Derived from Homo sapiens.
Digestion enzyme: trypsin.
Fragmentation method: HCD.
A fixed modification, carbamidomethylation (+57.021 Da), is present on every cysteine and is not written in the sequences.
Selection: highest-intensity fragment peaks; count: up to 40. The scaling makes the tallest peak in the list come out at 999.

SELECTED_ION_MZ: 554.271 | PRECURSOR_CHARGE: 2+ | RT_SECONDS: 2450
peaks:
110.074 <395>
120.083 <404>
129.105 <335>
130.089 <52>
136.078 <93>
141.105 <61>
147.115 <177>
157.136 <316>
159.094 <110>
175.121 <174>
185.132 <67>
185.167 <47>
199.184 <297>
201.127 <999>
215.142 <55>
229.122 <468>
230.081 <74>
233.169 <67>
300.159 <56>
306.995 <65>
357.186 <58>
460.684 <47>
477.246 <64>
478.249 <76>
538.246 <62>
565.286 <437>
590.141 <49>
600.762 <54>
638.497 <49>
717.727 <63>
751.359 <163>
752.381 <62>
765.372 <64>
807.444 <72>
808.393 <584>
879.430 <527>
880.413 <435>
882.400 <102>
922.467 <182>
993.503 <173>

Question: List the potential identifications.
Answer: DLAGWSTMAR (99%)

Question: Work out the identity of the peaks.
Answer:
157.14: internal LA-CO
159.09: imm(W)
175.12: y1
185.13: internal LA
201.13: a2
229.12: b2
300.16: b3
357.19: b4
478.25: y4
565.29: y5
751.36: y6
808.39: y7
879.43: y8